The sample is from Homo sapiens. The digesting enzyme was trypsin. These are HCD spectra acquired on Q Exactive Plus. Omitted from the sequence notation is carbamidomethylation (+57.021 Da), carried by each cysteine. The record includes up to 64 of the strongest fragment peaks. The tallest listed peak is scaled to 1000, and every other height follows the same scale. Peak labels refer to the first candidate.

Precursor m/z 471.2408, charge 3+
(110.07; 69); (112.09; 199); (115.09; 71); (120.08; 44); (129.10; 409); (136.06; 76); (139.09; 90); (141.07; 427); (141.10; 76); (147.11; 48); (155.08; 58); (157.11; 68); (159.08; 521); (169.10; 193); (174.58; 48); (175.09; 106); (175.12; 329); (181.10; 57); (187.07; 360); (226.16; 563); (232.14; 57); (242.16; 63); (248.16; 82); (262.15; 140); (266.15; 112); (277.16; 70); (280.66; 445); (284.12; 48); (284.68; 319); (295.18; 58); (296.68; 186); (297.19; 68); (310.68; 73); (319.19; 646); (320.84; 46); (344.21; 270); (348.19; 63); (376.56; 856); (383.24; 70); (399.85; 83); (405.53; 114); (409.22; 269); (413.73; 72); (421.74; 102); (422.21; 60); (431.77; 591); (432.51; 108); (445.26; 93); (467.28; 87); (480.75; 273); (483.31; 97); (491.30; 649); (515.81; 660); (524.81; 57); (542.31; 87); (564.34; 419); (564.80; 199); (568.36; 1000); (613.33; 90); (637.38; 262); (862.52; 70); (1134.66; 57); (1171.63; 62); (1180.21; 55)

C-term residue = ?
Arginine, symbol R.

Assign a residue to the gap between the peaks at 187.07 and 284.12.
The gap comes to 97.05. The residue that fits is proline (P), residue mass 97.05.

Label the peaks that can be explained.
175.12: y1 +R
568.36: y5
284.68: y5++
480.75: y8++ +PKS[+79.9663]
564.80: y10++ +PA
613.33: y11++ +P
409.22: y11+++
187.07: b2 +GE
284.12: b3 +P
157.11: y1-H2O
637.38: y6-H3PO4
319.19: y6-H3PO4++
383.24: y7-H3PO4++
862.52: y8-H3PO4
431.77: y8-H3PO4++
467.28: y9-H3PO4++
515.81: y10-H3PO4++
564.34: y11-H3PO4++
159.08: a2
141.10: internal PA-CO
169.10: internal PA
226.16: internal PK
266.15: internal PPA
297.19: internal APK
491.30: internal PPAPK
112.09: R-NH3 immonium

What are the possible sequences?
GEPPAPKS[+79.9663]PPKAR
Certainty: very strong, 99%
Other contenders: none